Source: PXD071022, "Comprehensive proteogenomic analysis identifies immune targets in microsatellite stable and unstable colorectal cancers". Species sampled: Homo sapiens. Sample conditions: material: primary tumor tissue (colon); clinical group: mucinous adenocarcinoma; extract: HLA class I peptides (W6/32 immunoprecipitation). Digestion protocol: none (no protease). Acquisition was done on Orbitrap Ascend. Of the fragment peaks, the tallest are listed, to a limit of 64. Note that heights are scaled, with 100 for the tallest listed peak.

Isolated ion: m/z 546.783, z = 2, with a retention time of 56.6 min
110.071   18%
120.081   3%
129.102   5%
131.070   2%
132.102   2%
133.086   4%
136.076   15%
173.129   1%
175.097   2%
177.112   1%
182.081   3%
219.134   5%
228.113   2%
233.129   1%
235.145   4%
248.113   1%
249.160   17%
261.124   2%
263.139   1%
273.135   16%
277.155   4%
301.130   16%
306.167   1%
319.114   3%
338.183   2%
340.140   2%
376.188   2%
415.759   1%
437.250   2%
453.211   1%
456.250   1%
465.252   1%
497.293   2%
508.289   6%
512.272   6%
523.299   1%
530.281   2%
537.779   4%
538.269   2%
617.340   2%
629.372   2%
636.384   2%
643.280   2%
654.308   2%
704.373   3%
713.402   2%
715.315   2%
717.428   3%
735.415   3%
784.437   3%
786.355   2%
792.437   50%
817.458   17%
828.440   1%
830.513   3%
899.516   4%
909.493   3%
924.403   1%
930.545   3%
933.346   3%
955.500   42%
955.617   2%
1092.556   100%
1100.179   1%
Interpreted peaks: 182.08 is y1, 508.29 is y4, 735.42 is y6, 792.44 is y7, 955.50 is y8, 301.13 is b2, 456.25 is b8++, 340.14 is b3-H2O, 273.14 is a2, 537.78 is precursor-H2O++, 538.27 is precursor-NH3++, 1092.56 is precursor, 110.07 is imm(H), 136.08 is imm(Y)
Possible identities:
1. HYGNLGRLY [very strong, 99%]
Elemental formula: C50H73N15O13; Cleavages seen: 5 of 8; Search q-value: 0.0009; Protein match: Amyloid protein-binding protein 2 (APPBP2, Q92624); Protein positions: 431-439; Neutral mass: 1091.551 Da; Order not fixed by the main ion series: N4-L5, G6-L8
Probably co-isolated: YILSHVAKY, charge 2, m/z 547.31; its peaks: 277.16 is b2, 617.34 is y5, 704.37 is y6, 713.40 is b6, 784.44 is b7, 817.46 is y7, 930.55 is y8